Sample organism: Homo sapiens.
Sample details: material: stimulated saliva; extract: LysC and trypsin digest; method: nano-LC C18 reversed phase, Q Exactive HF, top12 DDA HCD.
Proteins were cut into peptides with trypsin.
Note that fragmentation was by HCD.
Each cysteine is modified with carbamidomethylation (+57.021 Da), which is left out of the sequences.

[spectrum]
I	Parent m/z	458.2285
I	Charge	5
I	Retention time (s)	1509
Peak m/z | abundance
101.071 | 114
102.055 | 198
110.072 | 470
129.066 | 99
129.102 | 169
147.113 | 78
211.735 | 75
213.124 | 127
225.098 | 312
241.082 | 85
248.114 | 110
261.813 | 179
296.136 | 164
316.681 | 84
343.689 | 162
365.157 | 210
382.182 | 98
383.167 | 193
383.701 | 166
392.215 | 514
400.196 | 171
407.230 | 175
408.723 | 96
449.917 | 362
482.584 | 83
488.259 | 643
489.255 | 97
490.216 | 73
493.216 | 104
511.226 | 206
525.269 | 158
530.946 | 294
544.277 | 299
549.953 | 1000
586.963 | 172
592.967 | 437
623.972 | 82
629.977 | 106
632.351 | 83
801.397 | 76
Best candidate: HSASQEGQDTIRGHPGPSRGGR (prob. 99%)
Chemical formula: C91H147N37O33; Precursor error: +4.3 ppm
Peak identities: 101.071 Q immonium, 102.055 E immonium, 110.072 H immonium, 225.098 b(2), 261.813 y(8)^3, 296.136 b(3), 343.689 y(7)^2, 365.157 b(4)-H2O, 383.167 b(4), 383.701 y(8)-NH3^2, 392.215 y(8)^2, 449.917 y(13)^3, 488.259 y(14)^3, 489.255 y(10)^2, 493.216 b(5)-H2O, 511.226 b(5), 530.946 y(15)^3, 549.953 y(16)^3, 592.967 y(17)^3